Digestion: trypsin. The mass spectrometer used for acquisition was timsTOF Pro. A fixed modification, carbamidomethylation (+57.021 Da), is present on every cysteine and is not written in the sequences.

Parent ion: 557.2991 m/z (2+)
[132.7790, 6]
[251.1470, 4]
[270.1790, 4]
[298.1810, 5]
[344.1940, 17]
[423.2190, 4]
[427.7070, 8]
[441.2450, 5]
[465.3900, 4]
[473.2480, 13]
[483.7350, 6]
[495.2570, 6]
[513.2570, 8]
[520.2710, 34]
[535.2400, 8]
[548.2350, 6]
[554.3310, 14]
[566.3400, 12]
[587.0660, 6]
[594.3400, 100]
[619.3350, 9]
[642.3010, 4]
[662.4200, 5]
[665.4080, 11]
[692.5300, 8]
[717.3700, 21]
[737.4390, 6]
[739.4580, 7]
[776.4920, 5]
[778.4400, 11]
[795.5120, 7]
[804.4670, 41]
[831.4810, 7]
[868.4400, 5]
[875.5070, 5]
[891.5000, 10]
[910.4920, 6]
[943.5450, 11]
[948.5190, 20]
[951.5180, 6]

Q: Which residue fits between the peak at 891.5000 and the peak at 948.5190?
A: Difference 57.0190, in line with glycine (G) (residue mass 57.0215).

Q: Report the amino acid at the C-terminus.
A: Phenylalanine, i.e. F.

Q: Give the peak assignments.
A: 423.2190: y4+, 520.2710: y5+ +P, 619.3350: y6+ +V, 251.1470: b2+ +HI, 804.4670: b7+, 891.5000: b8+ +S, 948.5190: b9+ +G, 344.1940: int. PFV, 441.2450: int. PFVP, 554.3310: int. PFVPI

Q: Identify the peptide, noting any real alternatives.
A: HIPFVPISGF, 0.99

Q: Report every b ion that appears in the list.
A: b2, b7, b8 and b9.